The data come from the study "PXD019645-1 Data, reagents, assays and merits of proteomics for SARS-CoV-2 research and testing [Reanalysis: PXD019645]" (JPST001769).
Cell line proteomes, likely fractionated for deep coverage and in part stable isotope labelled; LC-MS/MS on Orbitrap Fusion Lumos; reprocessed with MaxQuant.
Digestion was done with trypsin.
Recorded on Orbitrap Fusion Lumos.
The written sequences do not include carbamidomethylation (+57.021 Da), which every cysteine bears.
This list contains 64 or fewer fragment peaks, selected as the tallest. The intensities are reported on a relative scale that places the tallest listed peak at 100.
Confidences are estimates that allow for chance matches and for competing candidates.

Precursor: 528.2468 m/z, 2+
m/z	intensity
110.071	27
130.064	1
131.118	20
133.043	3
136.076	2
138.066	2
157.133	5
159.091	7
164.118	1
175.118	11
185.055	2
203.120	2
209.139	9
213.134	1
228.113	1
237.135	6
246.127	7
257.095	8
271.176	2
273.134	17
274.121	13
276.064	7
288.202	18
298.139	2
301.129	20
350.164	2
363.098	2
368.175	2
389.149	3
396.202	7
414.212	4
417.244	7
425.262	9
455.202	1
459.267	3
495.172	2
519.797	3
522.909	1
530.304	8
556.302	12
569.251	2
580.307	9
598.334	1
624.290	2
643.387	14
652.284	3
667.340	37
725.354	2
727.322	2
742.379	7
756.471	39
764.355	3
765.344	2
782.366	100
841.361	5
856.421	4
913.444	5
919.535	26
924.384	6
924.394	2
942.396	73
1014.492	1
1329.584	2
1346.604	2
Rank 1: LCDSYEIR
Confidence: good, 90%
Chemical formula: C44H70N12O16S; Precursor error: +3.5 ppm; Explained intensity: 50%; Cleavages seen: 7 of 7; Observed mass: 1054.479 Da
Matched peaks: y1 175.118, y2 288.202, y3 417.244, y4 580.307, y5 667.340, y6 782.366, y7 942.396, b2 274.121, b3 389.149, y2-NH3 271.176, y6-H2O 764.355, y6-NH3 765.344, y7-H2O 924.384, a2 246.127, internal-CD 276.064, internal-CDS 363.098, internal-DSYE 495.172, immonium C(cam) 133.043, immonium Y 136.076